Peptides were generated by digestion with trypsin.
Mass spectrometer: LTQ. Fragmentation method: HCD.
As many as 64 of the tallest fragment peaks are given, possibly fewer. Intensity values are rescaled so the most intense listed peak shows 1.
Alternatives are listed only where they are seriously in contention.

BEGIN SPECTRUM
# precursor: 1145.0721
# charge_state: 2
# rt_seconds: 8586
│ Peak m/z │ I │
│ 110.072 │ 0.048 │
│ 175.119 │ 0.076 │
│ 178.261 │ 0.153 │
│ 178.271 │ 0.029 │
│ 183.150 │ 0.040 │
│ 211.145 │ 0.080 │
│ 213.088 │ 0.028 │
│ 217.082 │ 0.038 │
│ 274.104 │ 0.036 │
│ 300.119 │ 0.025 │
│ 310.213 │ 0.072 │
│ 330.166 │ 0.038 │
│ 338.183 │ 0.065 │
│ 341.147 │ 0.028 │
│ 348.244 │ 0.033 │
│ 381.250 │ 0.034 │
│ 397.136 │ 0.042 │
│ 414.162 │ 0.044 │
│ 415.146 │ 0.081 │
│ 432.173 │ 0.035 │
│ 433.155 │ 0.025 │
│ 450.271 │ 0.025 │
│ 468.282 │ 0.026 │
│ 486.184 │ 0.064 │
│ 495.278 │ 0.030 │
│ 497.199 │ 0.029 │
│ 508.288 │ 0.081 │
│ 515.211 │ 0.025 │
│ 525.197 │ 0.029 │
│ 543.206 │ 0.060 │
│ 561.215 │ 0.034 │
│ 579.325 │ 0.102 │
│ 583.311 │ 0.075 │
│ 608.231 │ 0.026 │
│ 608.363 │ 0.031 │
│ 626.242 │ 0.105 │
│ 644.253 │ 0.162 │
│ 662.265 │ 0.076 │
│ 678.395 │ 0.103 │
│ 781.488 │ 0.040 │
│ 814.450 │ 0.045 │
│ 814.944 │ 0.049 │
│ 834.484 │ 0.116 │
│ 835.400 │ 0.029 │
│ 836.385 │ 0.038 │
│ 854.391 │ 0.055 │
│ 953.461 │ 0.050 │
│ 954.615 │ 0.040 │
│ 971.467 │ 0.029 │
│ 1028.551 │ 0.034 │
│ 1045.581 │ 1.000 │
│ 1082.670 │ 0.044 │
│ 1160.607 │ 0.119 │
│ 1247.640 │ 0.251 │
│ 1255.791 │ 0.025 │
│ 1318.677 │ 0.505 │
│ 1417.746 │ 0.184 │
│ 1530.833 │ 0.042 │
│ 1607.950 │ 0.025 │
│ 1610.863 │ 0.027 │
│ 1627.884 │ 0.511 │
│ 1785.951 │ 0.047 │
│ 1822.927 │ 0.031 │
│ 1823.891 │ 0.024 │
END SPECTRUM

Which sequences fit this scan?
* ETSDAGTPLVASDPNGVVAGIYR (99%)

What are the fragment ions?
y10 = 1045.581, y16 = 1627.884, y13 = 1318.677, y12 = 1247.640, y14 = 1417.746, b7-H2O = 644.253, y11 = 1160.607, y8 = 834.484, y6 = 678.395, y5 = 579.325, y4 = 508.288, b4-H2O = 415.146, internal-PL = 211.145, b7 = 662.265, y1 = 175.119, internal-PLVASD = 583.311, internal-PLV = 310.213, y2 = 338.183, b5-H2O = 486.184, b6-H2O = 543.206, b9-H2O = 854.391, b10-H2O = 953.461, y18 = 1785.951, y16++ = 814.450, internal-SDPN = 414.162, y15 = 1530.833, internal-PL-CO = 183.150, internal-SDA = 274.104, internal-PLVA = 381.250, b6 = 561.215, y10-NH3 = 1028.551, b10 = 971.467, b2-H2O = 213.088, y16-NH3 = 1610.863, internal-PLVAS = 468.282, b3-H2O = 300.119, b4 = 433.155

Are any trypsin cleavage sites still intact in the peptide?
It has none.

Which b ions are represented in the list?
b4, b6, b7 and b10.

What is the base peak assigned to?
What appears at m/z 1045.581 is y10, namely the last 10 residues (PNGVVAGIYR), charge 1+.